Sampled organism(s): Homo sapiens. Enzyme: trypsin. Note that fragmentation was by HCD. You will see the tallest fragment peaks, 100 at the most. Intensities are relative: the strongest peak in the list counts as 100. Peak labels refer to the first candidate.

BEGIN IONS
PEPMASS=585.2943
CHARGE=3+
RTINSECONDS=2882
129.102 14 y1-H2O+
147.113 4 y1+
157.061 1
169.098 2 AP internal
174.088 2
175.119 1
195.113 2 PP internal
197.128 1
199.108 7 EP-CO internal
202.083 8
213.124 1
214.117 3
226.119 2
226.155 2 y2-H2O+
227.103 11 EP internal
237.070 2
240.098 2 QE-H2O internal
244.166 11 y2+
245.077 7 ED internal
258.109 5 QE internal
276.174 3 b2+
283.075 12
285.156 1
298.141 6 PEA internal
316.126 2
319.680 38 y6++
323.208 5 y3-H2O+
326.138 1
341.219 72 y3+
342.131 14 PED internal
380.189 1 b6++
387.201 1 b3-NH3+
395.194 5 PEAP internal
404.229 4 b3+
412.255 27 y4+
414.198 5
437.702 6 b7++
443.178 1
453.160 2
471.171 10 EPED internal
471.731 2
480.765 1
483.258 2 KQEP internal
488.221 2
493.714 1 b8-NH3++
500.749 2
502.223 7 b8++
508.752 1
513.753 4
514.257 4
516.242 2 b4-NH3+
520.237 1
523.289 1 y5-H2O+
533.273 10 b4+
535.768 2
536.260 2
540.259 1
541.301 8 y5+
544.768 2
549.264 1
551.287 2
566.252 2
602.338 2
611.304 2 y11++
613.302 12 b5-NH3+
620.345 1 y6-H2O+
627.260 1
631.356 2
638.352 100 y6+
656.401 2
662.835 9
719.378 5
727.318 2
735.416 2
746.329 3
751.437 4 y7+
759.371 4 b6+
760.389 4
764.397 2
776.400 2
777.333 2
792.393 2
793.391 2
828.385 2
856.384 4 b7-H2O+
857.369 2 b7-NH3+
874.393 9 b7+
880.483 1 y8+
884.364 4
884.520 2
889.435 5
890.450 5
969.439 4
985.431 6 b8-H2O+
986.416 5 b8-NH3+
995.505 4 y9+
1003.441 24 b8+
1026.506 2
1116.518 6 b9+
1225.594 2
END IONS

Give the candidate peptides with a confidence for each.
FKQEPEDELPEAPPK [secure, 99%]